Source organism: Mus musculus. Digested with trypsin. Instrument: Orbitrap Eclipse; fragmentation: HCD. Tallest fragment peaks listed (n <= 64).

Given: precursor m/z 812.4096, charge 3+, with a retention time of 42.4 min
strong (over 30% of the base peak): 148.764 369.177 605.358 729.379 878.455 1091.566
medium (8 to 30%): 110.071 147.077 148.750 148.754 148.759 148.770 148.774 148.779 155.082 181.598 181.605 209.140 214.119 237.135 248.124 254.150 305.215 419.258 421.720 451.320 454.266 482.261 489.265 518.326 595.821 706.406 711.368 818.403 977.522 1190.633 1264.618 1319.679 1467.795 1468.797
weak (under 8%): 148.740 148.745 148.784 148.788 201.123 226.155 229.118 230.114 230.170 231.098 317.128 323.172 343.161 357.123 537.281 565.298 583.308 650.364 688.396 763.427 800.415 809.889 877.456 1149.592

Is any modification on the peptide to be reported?
Yes. Modification entry: a TMTpro tag on the N-terminus.

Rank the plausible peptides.
[TMTpro]-NVSTGDVNVEMNAAPGVDLTQ (confident)

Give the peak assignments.
ion	m/z
y1+	147.077
internal PG	155.082
internal VE-CO	201.123
internal VN	214.119
internal VE	229.118
y2-H2O+	230.114
y2-NH3+	231.098
y2+	248.124
internal PGV	254.150
tag ion	305.215
internal MNA	317.128
internal NVE	343.161
internal PGVD	369.177
b1+	419.258
internal PGVDL	482.261
b2+	518.326
internal PGVDLT	583.308
b3+	605.358
b4-H2O+	688.396
b4+	706.406
y7-H2O+	711.368
y7+	729.379
b5+	763.427
y8+	800.415
b6+	878.455
b7+	977.522
b8+	1091.566
b9+	1190.633
b10+	1319.679

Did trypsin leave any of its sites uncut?
No missed sites.

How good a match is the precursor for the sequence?
The calculated m/z comes out at 812.4063, for an error of +4.1 ppm.

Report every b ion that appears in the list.
b1, b2, b3, b4, b5, b6, b7, b8, b9 and b10.